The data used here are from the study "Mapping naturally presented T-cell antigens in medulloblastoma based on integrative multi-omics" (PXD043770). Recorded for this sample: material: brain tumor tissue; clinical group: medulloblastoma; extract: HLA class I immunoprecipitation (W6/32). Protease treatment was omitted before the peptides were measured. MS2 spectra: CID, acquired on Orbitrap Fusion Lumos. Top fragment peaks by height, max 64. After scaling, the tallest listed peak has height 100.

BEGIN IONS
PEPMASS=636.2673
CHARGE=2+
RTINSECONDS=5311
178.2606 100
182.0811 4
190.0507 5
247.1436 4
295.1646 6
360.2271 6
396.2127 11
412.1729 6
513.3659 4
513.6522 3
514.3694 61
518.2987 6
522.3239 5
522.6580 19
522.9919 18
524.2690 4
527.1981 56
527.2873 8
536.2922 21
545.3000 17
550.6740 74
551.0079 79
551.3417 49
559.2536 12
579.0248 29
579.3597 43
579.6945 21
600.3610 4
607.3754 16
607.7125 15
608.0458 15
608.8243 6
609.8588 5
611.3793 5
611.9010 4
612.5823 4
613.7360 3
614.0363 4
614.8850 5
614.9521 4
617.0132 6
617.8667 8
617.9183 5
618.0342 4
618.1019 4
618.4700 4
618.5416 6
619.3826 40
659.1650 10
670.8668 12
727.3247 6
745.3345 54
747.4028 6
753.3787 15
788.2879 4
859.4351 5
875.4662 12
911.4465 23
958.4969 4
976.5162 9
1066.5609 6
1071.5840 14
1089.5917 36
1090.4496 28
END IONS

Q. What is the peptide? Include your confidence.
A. YFFTWDTEY (fairly confident)

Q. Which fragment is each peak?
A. y1 (182.0811), y3 (412.1729), y4 (527.1981), b4 (559.2536), b5 (745.3345), b8 (1090.4496), b5-H2O (727.3247)

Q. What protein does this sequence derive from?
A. Cation-independent mannose-6-phosphate receptor (IGF2R, P11717), residues 456 to 464.

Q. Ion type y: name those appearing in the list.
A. y1, y3 and y4.

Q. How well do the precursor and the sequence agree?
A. Calculation gives m/z 636.2664, hence an error of +1.4 ppm.

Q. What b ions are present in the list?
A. b4, b5 and b8.